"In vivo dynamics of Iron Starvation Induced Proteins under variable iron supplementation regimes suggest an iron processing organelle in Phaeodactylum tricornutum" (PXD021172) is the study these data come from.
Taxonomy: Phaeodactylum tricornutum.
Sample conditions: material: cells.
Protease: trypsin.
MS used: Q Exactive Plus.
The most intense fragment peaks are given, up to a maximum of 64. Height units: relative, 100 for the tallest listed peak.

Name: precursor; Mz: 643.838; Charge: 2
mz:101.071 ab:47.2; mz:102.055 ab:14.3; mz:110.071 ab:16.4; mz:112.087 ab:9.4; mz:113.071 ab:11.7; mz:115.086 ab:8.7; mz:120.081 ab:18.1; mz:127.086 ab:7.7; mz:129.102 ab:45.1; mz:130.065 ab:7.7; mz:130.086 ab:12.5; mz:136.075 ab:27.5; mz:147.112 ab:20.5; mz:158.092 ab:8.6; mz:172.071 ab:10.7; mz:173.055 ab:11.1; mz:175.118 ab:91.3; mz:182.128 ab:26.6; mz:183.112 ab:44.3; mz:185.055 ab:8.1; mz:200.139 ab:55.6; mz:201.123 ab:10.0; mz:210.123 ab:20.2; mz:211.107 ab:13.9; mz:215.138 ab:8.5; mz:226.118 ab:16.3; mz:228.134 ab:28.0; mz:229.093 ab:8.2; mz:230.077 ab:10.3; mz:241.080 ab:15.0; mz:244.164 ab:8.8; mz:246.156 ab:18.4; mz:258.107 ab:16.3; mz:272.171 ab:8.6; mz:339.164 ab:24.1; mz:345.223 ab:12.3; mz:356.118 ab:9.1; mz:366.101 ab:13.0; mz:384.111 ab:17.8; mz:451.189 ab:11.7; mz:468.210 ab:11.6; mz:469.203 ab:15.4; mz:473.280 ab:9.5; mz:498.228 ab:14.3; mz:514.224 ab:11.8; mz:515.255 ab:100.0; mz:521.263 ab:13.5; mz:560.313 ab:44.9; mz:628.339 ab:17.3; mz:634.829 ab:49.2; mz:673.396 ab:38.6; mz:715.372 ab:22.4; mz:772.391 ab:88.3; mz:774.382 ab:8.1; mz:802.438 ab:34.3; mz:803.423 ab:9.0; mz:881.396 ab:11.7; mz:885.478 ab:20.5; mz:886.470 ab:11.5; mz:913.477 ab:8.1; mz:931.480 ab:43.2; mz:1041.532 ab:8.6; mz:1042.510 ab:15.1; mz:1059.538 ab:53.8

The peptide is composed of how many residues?
The peptide has 11 residues.

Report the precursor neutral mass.
Using (m/z − 1.00728) × 2, the mass is 1285.661 Da.

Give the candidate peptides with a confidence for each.
QVQEELSQVAR
ID confidence: 99%
Also possible: n/a

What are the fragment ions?
101.071 [a1], 102.055 [imm E], 112.087 [imm R-NH3], 158.092 [y1-NH3], 175.118 [y1], 183.112 [int LS-H2O], 200.139 [a2], 201.123 [int LS], 210.123 [b2-H2O], 211.107 [b2-NH3], 228.134 [b2], 246.156 [y2], 258.107 [int QE], 339.164 [b3-NH3], 345.223 [y3], 468.210 [b4-NH3], 473.280 [y4], 521.263 [y9-H2O++], 560.313 [y5], 634.829 [precursor-H2O++], 673.396 [y6], 802.438 [y7], 913.477 [y8-H2O], 931.480 [y8], 1042.510 [y9-NH3], 1059.538 [y9]

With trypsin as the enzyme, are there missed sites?
No, none.

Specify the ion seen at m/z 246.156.
The peak at m/z 246.156 is assigned to y2, which represents the last 2 residues (AR), charge 1+.